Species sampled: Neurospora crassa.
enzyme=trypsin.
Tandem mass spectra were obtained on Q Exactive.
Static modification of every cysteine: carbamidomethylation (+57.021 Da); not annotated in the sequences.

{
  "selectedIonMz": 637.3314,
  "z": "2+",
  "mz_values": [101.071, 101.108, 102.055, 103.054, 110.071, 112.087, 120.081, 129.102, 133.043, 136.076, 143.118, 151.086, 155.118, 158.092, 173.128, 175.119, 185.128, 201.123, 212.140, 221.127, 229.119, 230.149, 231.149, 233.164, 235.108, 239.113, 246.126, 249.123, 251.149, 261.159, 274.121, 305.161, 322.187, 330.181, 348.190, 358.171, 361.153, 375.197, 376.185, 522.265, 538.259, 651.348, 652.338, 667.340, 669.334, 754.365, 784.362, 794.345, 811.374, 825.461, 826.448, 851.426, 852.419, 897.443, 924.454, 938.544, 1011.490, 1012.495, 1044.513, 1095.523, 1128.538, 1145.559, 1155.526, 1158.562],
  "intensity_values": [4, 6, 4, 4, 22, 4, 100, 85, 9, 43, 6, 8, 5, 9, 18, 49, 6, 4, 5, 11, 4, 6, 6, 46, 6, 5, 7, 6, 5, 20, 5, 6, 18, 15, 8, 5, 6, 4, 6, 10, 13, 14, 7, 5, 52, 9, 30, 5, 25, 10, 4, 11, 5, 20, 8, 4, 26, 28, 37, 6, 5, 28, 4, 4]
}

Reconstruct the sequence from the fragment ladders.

For the precursor at m/z 637.3314 in charge state 2+, the neutral mass is 1272.648 Da.

y ions, from the C-terminus, starting at water plus a proton (19.018):
y1 175.119: +156.101 = R
y3 375.197: +200.078 = a gap that fits A + E (order open)
y4 522.265: +147.068 = F
y5 669.334: +147.069 = F
y6 784.362: +115.028 = D
y7 897.443: +113.081 = L/I
y8 1044.513: +147.070 = F
y9 1145.559: +101.046 = T
Delta (MH+ - last y): 128.10 = K

What the steps support is KTFLDFF<gap 200.078>R; they leave the rest open. Leu and Ile weigh the same, so both are written L.

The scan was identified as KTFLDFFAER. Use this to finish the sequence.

- AE: calculated 200.080, observed 200.078
Total: 1272.650 Da calculated, 1272.648 Da from the precursor.

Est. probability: 0.99
Labelled peaks:
101.108 → a1
102.055 → imm. E
112.087 → imm. R-NH3
120.081 → imm. F
158.092 → y1-NH3
175.119 → y1
212.140 → b2-H2O
230.149 → b2
358.171 → y3-NH3
375.197 → y3
376.185 → internal FLD
522.265 → y4
669.334 → y5
784.362 → y6
897.443 → y7
1044.513 → y8
1128.538 → y9-NH3
1145.559 → y9